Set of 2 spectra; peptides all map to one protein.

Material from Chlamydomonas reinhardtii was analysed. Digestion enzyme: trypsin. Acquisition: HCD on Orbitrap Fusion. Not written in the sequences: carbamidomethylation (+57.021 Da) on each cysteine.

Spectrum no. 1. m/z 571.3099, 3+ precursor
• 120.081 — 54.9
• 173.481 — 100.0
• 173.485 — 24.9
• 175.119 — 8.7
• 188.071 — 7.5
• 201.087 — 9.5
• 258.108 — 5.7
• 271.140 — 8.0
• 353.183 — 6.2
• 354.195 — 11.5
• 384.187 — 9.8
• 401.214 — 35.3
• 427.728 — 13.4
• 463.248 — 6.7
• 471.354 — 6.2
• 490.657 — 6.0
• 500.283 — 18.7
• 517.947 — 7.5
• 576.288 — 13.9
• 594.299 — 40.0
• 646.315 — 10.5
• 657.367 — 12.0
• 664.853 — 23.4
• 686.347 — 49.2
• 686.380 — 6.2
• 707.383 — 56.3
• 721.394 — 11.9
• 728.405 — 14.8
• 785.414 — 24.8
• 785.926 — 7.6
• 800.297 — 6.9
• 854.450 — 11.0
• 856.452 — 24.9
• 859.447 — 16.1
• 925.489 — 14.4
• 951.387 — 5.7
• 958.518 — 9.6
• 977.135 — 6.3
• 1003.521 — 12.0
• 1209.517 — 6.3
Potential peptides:
1. AAQLGAEIVMAAADKPR	99%
Annotation:
• 120.081 — 54.9 none
• 173.481 — 100.0 none
• 173.485 — 24.9 none
• 175.119 — 8.7 y1+
• 188.071 — 7.5 none
• 201.087 — 9.5 none
• 258.108 — 5.7 none
• 271.140 — 8.0 b3+
• 353.183 — 6.2 none
• 354.195 — 11.5 none
• 384.187 — 9.8 none
• 401.214 — 35.3 none
• 427.728 — 13.4 none
• 463.248 — 6.7 none
• 471.354 — 6.2 none
• 490.657 — 6.0 none
• 500.283 — 18.7 none
• 517.947 — 7.5 none
• 576.288 — 13.9 none
• 594.299 — 40.0 none
• 646.315 — 10.5 none
• 657.367 — 12.0 y6+
• 664.853 — 23.4 y13++
• 686.347 — 49.2 none
• 686.380 — 6.2 none
• 707.383 — 56.3 none
• 721.394 — 11.9 y14++
• 728.405 — 14.8 y7+
• 785.414 — 24.8 none
• 785.926 — 7.6 none
• 800.297 — 6.9 none
• 854.450 — 11.0 none
• 856.452 — 24.9 none
• 859.447 — 16.1 y8+
• 925.489 — 14.4 none
• 951.387 — 5.7 none
• 958.518 — 9.6 y9+
• 977.135 — 6.3 none
• 1003.521 — 12.0 none
• 1209.517 — 6.3 none

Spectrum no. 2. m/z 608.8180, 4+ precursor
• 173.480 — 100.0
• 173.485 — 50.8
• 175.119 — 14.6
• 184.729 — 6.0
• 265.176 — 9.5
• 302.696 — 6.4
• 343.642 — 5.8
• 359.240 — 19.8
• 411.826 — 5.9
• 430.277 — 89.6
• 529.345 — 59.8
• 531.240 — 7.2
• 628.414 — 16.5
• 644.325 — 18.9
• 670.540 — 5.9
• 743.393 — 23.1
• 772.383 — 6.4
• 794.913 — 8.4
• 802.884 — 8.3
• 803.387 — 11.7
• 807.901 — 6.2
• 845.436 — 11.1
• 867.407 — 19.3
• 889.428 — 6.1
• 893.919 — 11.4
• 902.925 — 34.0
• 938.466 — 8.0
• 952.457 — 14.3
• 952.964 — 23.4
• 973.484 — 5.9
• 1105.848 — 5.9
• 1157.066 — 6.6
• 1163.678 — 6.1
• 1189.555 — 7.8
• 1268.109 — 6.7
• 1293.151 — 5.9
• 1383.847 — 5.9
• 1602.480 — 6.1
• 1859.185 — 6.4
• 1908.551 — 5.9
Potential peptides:
1. KEGTDIVTETDKASEEAVVAAIR	99%
Annotation:
• 173.480 — 100.0 none
• 173.485 — 50.8 none
• 175.119 — 14.6 y1+
• 184.729 — 6.0 none
• 265.176 — 9.5 y5++
• 302.696 — 6.4 none
• 343.642 — 5.8 none
• 359.240 — 19.8 y3+
• 411.826 — 5.9 none
• 430.277 — 89.6 y4+
• 529.345 — 59.8 y5+
• 531.240 — 7.2 b5+
• 628.414 — 16.5 y6+
• 644.325 — 18.9 b6+
• 670.540 — 5.9 none
• 743.393 — 23.1 b7+
• 772.383 — 6.4 none
• 794.913 — 8.4 y15++
• 802.884 — 8.3 b15++
• 803.387 — 11.7 b15++ isotope
• 807.901 — 6.2 none
• 845.436 — 11.1 y16++
• 867.407 — 19.3 b16++
• 889.428 — 6.1 none
• 893.919 — 11.4 b17-H2O++
• 902.925 — 34.0 b17++
• 938.466 — 8.0 none
• 952.457 — 14.3 b18++
• 952.964 — 23.4 b18++ isotope
• 973.484 — 5.9 b9+
• 1105.848 — 5.9 none
• 1157.066 — 6.6 none
• 1163.678 — 6.1 none
• 1189.555 — 7.8 b11+
• 1268.109 — 6.7 none
• 1293.151 — 5.9 none
• 1383.847 — 5.9 none
• 1602.480 — 6.1 none
• 1859.185 — 6.4 none
• 1908.551 — 5.9 none

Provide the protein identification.
Inositol-1-monophosphatase (CHLRE_02g085900v5, A8I8K4).

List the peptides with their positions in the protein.
AAQLGAEIVMAAADKPR (47-63), KEGTDIVTETDKASEEAVVAAIR (68-90).

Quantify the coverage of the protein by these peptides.
Residues covered: 40; residues in the protein: 329; coverage: 12%.